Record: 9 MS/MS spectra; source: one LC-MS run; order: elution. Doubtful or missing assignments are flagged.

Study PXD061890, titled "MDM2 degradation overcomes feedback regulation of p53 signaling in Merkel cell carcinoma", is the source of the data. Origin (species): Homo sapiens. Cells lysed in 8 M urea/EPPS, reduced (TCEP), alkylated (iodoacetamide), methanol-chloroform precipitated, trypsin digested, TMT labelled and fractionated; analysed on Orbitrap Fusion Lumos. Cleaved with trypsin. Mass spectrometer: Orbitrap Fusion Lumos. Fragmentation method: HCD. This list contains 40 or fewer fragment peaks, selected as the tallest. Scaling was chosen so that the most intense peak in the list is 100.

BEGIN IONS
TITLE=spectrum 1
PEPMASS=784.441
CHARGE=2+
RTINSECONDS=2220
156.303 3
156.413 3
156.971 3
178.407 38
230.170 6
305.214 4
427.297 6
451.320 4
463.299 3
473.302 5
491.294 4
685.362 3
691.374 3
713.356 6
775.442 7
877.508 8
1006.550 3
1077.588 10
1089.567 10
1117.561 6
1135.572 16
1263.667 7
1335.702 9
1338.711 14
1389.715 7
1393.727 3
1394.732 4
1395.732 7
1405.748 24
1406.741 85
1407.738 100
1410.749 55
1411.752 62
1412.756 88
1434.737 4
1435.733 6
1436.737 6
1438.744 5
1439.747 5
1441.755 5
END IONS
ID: (tmtpro)-WAEQYLK(tmtpro) with a sodium ion in place of a proton (+21.982 Da); the site is not settled
Conf.: tentative
Observed mass: 1566.867 Da
Labelled peaks:
305.214  whole tag
451.320  y1
463.299  a1
491.294  b1
685.362  a3
713.356  b3
775.442  precursor-H2O++
1006.550  y5
1077.588  y6
1089.567  a6
1117.561  b6

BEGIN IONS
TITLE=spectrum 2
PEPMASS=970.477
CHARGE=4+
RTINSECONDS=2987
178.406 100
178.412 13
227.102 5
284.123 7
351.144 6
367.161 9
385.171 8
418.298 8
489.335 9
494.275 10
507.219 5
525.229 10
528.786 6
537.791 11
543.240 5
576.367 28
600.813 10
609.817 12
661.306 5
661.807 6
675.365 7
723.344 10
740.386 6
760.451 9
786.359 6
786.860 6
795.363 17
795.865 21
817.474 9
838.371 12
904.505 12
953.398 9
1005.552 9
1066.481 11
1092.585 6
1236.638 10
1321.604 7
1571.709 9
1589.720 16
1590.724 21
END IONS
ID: not identified
Observed mass: 3877.879 Da

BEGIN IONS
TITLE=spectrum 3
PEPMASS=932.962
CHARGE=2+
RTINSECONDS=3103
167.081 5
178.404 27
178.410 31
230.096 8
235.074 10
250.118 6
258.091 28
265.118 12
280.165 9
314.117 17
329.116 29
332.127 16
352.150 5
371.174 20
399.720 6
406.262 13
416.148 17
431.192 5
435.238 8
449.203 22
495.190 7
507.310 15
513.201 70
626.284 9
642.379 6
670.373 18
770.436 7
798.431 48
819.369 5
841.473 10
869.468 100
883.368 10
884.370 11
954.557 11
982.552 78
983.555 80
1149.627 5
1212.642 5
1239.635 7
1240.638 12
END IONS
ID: (tmtpro)-TTYQALPC(cam)LPSM(ox)Y
Conf.: confident
Calculated monoisotopic mass: 1863.9071 Da | Matched intensity: 85% | Protein's organism: Homo sapiens | Observed mass: 1863.909 Da | Cleavage: one end was not made by the enzyme
Labelled peaks:
230.096  internal PC(cam)-CO
235.074  internal SM(ox)
258.091  internal PC(cam)
265.118  y2-CH4SO
314.117  internal PSM(ox)-H2O
329.116  y2
332.127  internal PSM(ox)
352.150  y3-CH4SO
371.174  internal LPC(cam)
406.262  b1
416.148  y3
449.203  y4-CH4SO
495.190  y4-H2O
507.310  b2
513.201  y4
626.284  y5
642.379  a3
670.373  b3
770.436  a4
798.431  b4
819.369  y7-CH4SO
841.473  a5
869.468  b5
883.368  y7
884.370  y7 isotope
954.557  a6
982.552  b6
983.555  b6 isotope
1239.635  b8

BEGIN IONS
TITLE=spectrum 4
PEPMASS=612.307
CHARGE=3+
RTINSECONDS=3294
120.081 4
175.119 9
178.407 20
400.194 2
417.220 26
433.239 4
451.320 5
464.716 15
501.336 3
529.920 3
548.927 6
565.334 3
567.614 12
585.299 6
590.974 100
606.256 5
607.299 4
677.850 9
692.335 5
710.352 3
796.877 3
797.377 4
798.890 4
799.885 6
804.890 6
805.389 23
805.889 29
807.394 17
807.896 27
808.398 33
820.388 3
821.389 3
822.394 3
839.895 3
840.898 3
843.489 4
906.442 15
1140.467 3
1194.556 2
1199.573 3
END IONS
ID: (tmtpro)-M(ox)LLNDFLNDQNR + a sodium ion in place of a proton (+21.982 Da) (site open)
Conf.: tentative
Observed mass: 1833.899 Da
Labelled peaks:
120.081  imm. F
175.119  y1
400.194  y3-NH3
417.220  y3
501.336  b2-CH4SO
565.334  b2
590.974  precursor-CH4SO+++
692.335  y11++
906.442  y7
1140.467  y9-NH3

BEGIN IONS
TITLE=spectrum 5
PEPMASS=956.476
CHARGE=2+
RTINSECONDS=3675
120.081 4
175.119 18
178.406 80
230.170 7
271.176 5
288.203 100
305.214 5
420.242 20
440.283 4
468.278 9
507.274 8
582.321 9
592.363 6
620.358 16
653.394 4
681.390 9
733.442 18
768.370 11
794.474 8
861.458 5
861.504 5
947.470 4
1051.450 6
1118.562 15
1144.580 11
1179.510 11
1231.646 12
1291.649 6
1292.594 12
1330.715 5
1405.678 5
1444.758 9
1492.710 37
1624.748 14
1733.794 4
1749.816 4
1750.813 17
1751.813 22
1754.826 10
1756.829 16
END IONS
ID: (tmtpro)-DSLLQD(-h2o)GEFSMDLR
Conf.: tentative
Also possible: (tmtpro)-DSLLQDGE(-h2o)FSMDLR (doubtful)
Protein's organism: Homo sapiens | Observed mass: 1910.937 Da
Labelled peaks (top candidate):
120.081  imm. F
175.119  y1
271.176  y2-NH3
288.203  y2
305.214  whole tag
420.242  b1
507.274  b2
592.363  a3
620.358  b3
733.442  b4
768.370  y6
861.504  b5
947.470  precursor-H2O++
1051.450  y9
1144.580  b8
1179.510  y10
1291.649  b9
1292.594  y11
1405.678  y12
1492.710  y13
1624.748  b12

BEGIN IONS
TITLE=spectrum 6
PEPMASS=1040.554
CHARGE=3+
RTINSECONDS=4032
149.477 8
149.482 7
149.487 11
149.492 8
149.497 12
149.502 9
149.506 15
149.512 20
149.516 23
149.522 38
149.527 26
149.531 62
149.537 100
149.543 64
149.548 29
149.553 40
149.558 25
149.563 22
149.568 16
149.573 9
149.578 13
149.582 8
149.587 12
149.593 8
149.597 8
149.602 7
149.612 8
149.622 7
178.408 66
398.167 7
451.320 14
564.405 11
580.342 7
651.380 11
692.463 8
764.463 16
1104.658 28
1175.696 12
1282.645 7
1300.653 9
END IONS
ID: (tmtpro)-FQALSM(ox)QSSPN(deam)GQFVAPSDIQLK(tmtpro) selected as M+1
Conf.: fairly confident
Calculated monoisotopic mass: 3117.6302 Da | Matched intensity: 15% | Protein's organism: Homo sapiens | Observed mass: 3118.640 Da (M+1 peak)
Labelled peaks:
451.320  y1
564.405  y2
580.342  b2
651.380  b3
692.463  y3
764.463  b4
1104.658  y7
1175.696  y8
1282.645  b9-H2O
1300.653  b9

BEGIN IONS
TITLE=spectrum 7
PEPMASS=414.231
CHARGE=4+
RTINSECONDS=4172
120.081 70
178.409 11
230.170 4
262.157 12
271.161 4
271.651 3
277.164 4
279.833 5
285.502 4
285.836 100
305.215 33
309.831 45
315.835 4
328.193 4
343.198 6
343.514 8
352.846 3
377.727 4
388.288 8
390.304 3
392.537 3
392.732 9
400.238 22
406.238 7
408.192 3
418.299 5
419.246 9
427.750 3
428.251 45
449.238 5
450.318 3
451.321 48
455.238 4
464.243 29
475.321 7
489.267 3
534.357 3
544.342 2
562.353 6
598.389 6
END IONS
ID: (tmtpro)-LGSLVDEFK(tmtpro) plus a calcium ion in place of two protons (+37.947 Da), site not determined
Conf.: fairly confident
Protein's organism: Homo sapiens | Observed mass: 1652.895 Da
Labelled peaks:
120.081  imm. F
305.215  whole tag
390.304  a1
418.299  b1
451.321  y1
475.321  b2
534.357  a3
544.342  b3-H2O
562.353  b3
598.389  y2

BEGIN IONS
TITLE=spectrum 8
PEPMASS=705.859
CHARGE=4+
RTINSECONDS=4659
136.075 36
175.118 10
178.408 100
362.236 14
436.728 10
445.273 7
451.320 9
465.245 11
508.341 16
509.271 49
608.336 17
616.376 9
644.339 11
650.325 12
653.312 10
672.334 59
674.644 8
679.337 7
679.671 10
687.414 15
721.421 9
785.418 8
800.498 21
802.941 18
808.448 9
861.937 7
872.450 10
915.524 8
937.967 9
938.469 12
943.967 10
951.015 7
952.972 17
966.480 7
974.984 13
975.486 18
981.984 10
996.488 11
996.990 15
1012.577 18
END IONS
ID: (tmtpro)-GM(ox)YLSPEGLTAVSGSPDLANLTLR, carrying a calcium ion in place of two protons (+37.947 Da) at an undetermined site
Conf.: tentative
Observed mass: 2819.407 Da
Labelled peaks:
136.075  imm. Y
175.118  y1
362.236  b1
445.273  b2-CH4SO
509.271  b2
608.336  b3-CH4SO
616.376  y5
644.339  a3
672.334  b3
687.414  y6
721.421  b4-CH4SO
785.418  b4
800.498  y7
808.448  b5-CH4SO
872.450  b5
915.524  y8
966.480  y19-NH3++
974.984  y19++
975.486  y19++ isotope
1012.577  y9

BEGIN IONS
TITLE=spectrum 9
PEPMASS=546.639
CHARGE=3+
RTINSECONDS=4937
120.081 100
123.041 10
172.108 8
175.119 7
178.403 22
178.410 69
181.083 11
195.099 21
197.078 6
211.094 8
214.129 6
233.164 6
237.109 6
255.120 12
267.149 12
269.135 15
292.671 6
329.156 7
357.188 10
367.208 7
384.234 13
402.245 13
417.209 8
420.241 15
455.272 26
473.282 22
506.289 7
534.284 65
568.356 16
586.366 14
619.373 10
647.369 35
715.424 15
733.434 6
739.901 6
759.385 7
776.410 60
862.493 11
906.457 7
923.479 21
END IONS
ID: unassigned
Observed mass: 1636.895 Da